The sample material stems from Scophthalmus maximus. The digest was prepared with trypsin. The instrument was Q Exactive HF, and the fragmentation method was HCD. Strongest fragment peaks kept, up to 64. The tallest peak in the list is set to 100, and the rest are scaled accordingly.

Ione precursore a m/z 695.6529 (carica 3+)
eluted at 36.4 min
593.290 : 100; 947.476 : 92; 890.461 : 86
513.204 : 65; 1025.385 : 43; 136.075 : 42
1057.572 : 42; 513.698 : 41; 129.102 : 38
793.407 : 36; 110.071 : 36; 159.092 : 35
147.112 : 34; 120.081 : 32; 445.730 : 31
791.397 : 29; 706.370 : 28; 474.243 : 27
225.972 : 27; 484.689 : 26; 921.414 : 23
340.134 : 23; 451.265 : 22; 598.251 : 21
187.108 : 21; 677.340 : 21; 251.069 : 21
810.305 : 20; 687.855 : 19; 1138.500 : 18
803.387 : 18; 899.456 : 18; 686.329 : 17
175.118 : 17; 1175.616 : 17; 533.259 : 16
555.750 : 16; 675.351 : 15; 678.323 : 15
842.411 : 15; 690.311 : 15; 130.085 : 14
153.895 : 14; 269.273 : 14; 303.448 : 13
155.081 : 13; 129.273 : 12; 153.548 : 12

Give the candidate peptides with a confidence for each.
{"HHQM[Oxidation]EMTGGLGPSIGMVMR": 0.90, "HHQMEM[Oxidation]TGGLGPSIGMVMR": 0.10}

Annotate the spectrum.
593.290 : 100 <y5>; 947.476 : 92 <y9>; 890.461 : 86 <y8>
513.204 : 65 <b9^2>; 1025.385 : 43 <b9>; 136.075 : 42 <unknown>
1057.572 : 42 <unknown>; 513.698 : 41 <unknown>; 129.102 : 38 <unknown>
793.407 : 36 <y7>; 110.071 : 36 <H immonium>; 159.092 : 35 <unknown>
147.112 : 34 <unknown>; 120.081 : 32 <unknown>; 445.730 : 31 <y8^2>
791.397 : 29 <unknown>; 706.370 : 28 <y6>; 474.243 : 27 <y9^2>
225.972 : 27 <unknown>; 484.689 : 26 <b8^2>; 921.414 : 23 <unknown>
340.134 : 23 <b5^2>; 451.265 : 22 <unknown>; 598.251 : 21 <b11^2>
187.108 : 21 <unknown>; 677.340 : 21 <unknown>; 251.069 : 21 <unknown>
810.305 : 20 <b6>; 687.855 : 19 <unknown>; 1138.500 : 18 <unknown>
803.387 : 18 <unknown>; 899.456 : 18 <unknown>; 686.329 : 17 <unknown>
175.118 : 17 <y1>; 1175.616 : 17 <unknown>; 533.259 : 16 <unknown>
555.750 : 16 <unknown>; 675.351 : 15 <unknown>; 678.323 : 15 <unknown>
842.411 : 15 <unknown>; 690.311 : 15 <unknown>; 130.085 : 14 <unknown>
153.895 : 14 <unknown>; 269.273 : 14 <unknown>; 303.448 : 13 <unknown>
155.081 : 13 <internal GP>; 129.273 : 12 <unknown>; 153.548 : 12 <unknown>

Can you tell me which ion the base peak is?
What appears at m/z 593.290 is y5, namely the last 5 residues (GMVMR), charge 1+.

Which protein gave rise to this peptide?
Alanine--glyoxylate aminotransferase (SMAX5B_005787, A0A2U9BJZ0), residues 399 to 417 (shared; other genes: 1).